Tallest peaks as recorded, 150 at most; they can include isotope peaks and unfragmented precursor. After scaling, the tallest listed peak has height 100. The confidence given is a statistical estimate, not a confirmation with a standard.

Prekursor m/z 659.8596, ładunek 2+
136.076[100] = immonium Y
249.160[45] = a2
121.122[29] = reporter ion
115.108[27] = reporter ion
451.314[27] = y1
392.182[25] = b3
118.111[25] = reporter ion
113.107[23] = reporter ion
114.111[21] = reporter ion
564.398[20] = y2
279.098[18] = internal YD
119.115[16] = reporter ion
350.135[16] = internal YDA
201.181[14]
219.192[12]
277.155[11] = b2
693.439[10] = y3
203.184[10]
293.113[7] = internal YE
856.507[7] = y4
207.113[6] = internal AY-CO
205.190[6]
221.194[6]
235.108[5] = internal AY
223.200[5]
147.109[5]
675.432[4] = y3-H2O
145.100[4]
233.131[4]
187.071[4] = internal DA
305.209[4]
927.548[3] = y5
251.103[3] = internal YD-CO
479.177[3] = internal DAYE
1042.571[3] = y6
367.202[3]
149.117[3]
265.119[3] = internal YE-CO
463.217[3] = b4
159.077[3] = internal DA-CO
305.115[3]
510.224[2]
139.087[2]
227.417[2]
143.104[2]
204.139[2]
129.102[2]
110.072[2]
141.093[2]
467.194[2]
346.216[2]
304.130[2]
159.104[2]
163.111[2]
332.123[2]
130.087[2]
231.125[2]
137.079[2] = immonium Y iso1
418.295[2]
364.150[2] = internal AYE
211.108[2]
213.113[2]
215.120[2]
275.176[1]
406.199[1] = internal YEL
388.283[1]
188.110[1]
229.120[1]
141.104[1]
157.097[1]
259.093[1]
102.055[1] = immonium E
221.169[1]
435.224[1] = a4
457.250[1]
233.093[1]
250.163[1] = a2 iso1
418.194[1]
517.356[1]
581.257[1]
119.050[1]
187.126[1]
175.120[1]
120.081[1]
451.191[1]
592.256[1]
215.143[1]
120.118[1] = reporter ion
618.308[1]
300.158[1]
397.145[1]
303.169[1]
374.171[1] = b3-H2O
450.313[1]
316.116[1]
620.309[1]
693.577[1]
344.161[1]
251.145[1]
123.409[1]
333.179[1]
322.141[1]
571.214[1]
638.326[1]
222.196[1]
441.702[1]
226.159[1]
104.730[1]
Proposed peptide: LYDAYELK[iTRAQ8plex]
Est. probability: 0.99
Theoretical neutral mass: 1317.7123 Da
Precursor mass error: -5.8 ppm
Intensity explained: 75%
Residues the ladder does not order: L1-Y2

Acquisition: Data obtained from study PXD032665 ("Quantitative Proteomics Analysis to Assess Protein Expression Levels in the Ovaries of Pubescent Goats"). Material from Capra hircus was analysed. Sample conditions: strain: Anhui white goat; material: ovary; itraq mix: prepubertal and pubertal ovaries. The proteins were cleaved with trypsin. Spectrometer: Q Exactive HF.